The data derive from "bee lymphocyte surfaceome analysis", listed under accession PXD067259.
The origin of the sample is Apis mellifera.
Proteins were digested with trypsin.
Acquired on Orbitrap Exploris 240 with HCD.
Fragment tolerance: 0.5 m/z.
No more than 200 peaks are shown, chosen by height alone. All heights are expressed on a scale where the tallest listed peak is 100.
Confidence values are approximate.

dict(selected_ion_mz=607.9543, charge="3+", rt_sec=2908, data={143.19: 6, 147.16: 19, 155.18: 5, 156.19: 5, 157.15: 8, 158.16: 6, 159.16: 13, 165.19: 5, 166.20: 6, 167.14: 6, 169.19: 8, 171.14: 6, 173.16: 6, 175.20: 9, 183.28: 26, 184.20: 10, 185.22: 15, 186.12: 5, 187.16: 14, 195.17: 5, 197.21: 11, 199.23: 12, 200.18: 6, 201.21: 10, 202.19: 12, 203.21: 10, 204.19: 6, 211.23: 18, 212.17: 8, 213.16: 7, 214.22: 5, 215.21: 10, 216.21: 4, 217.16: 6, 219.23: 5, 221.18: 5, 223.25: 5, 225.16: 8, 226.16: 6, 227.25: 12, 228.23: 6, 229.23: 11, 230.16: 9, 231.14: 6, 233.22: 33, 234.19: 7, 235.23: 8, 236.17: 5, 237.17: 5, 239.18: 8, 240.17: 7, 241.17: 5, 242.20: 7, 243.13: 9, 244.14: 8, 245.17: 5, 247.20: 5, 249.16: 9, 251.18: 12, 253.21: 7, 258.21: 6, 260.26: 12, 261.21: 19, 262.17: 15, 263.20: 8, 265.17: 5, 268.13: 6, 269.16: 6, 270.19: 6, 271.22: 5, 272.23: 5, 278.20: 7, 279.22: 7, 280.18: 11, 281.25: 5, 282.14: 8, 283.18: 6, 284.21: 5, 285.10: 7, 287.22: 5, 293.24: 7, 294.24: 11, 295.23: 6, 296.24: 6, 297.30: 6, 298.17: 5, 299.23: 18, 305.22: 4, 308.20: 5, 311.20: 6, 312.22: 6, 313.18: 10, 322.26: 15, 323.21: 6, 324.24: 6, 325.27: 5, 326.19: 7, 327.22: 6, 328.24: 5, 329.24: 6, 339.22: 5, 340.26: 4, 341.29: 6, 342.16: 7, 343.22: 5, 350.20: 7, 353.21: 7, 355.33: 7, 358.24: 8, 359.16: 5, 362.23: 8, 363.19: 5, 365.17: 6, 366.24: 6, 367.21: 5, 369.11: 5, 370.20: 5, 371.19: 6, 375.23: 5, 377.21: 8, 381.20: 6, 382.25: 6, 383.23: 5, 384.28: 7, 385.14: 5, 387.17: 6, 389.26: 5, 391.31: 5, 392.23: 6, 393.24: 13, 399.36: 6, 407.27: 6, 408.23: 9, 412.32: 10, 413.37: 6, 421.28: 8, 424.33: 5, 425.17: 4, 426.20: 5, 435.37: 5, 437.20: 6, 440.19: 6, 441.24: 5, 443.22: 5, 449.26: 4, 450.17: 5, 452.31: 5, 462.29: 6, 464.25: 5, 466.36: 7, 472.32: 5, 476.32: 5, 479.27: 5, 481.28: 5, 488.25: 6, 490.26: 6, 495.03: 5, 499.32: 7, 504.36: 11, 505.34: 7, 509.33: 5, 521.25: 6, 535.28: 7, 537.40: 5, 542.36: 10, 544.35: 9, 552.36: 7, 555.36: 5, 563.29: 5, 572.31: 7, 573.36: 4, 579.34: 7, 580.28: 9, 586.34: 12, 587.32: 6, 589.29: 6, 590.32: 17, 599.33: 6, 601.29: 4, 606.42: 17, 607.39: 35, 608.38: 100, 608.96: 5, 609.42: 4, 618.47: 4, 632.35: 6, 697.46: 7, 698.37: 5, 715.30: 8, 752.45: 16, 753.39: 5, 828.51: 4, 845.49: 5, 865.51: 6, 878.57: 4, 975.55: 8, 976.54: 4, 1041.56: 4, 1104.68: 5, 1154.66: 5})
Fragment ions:
147.16: y1 +K
261.21: y2 +N
362.23: y3 +T
499.32: y4 +H
586.34: y5 +S
715.30: y6 +E
828.51: y7 +L
975.55: y8 +F
1104.68: y9 +E
440.19: b4
202.19: a2
299.23: a3
976.54: y8 iso1
Assignment: NDPLFMEFLESHTNK
Probability: 99%
Lower-ranked matches: none
Modifications: none; Calculated mass: 1820.8403 Da; Mass error: +0.4 ppm; Explained intensity: 8%; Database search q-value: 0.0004; Order taken from the database: N1-L4, F5-M6